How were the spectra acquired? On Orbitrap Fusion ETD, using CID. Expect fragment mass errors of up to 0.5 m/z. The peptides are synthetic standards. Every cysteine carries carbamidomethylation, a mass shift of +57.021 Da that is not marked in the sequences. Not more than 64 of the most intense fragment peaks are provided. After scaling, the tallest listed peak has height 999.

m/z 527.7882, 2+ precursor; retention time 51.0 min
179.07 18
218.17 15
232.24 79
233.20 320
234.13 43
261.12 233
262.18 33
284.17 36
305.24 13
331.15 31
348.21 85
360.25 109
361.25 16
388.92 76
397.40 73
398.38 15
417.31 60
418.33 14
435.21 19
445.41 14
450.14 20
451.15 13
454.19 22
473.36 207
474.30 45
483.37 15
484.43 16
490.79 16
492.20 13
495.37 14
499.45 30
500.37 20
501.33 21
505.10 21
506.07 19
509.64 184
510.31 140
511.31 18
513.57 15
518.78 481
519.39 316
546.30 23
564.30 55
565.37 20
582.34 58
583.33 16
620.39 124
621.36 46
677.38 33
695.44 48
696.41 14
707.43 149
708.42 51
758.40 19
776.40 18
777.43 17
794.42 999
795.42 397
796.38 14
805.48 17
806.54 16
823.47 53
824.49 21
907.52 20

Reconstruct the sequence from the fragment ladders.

The precursor, m/z 527.7882 with charge state 2+, has neutral mass 1053.562 Da.

Stepping through the y ions from the C-terminus, beginning from water plus a proton (19.018):
y2 232.24: +213.22 = tentatively G + R, or N + V, order unknown
y3 360.25: +128.01 = K/Q
y4 473.36: +113.11 = L/I
y5 620.39: +147.03 = F
y6 707.43: +87.04 = S
y7 794.42: +86.99 = S
y8 907.52: +113.10 = L/I
Beyond the last y ion, up to the whole peptide (MH+): 147.05 = F

Take a proton (1.007) as the start and read the b series from the N-terminus:
b2 261.12: +260.11 = tentatively E + M, or F + L/I, or L/I + M(+15.99), or P + Y, order unknown
b3 348.21: +87.09 = S
b5 582.34: +234.13 = tentatively A + Y, or F + S, or H + P, or M(+15.99) + S, order unknown
b6 695.44: +113.10 = L/I
b7 823.47: +128.03 = K/Q
Gap between the last b ion and the whole peptide (MH+, less water): 213.09 = tentatively G + R, or N + V, order unknown

Together the steps give FLSSFL(K/Q)<gap 213.22>, with each open stretch written as its mass. Mass does not tell L from I, so L stands for either.

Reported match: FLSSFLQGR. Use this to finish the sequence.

Gap 213.22 -> GR (213.123)
Its calculated mass is 1053.561 Da, and the precursor gives 1053.562.

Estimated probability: 99%
Fragment assignments: y2 232.24, y3 360.25, y4 473.36, y5 620.39, y6 707.43, y7 794.42, y8 907.52, b2 261.12, b3 348.21, b5 582.34, b6 695.44, b7 823.47, b4-H2O 417.31, b5-H2O 564.30, b6-H2O 677.38, a2 233.20, p-H2O²⁺ 518.78, y3 M+1 361.25, b4-H2O M+1 418.33, y4 M+1 474.30, b5-H2O M+1 565.37, b5 M+1 583.33, y5 M+1 621.36, b6 M+1 696.41, y6 M+1 708.42, y7 M+1 795.42, b7 M+1 824.49